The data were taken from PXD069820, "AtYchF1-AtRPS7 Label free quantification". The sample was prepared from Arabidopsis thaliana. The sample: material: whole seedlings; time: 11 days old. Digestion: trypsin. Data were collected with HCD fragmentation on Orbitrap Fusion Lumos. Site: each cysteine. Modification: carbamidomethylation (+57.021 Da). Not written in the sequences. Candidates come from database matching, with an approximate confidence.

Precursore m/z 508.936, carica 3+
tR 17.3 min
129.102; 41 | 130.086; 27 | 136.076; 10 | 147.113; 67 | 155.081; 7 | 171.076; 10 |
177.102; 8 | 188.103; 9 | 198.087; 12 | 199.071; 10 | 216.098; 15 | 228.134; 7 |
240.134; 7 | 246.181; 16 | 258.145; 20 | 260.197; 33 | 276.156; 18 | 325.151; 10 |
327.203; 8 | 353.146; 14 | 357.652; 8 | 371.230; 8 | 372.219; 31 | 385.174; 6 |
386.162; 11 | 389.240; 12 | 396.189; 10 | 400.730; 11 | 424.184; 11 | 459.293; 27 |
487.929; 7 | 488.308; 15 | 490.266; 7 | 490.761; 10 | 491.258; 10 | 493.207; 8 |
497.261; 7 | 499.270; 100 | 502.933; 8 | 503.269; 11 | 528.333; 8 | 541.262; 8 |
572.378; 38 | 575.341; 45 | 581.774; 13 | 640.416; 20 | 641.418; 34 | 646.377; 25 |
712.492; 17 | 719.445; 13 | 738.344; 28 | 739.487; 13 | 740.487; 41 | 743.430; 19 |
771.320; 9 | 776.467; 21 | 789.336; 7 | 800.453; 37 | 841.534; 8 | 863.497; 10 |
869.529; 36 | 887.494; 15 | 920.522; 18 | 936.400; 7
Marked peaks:
mz,ion
147.113,y1 +K
246.181,y2 +V
459.293,y4 +NV
572.378,y5 +I
719.445,y6 +F
776.467,y7 +G
863.497,y8 +S
920.522,y9 +G
129.102,y1-H2O
130.086,y1-NH3
385.174,b3-H2O
789.336,b8-NH3
936.400,b9-NH3
581.774,b11-H2O++
502.933,p-H2O+++
327.203,internal INV
503.269,p-H2O+++ isotope
Match: QHHTTGSGFINVVK
Confidence: 99%
Chemical formula: C67H105N21O20
Monoisotopic mass: 1523.7845 Da
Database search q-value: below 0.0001
Measured neutral mass: 1523.786 Da
Order not fixed by the main ion series: Q1-T5, N11-V12
Another precursor seems to contribute: QSGPASVEIK, charge 2, m/z 508.27; its peaks: b2 216.098, y2 260.197, y3 389.240, y4 488.308, y5 575.341, y6 646.377, y7 743.430, y8 800.453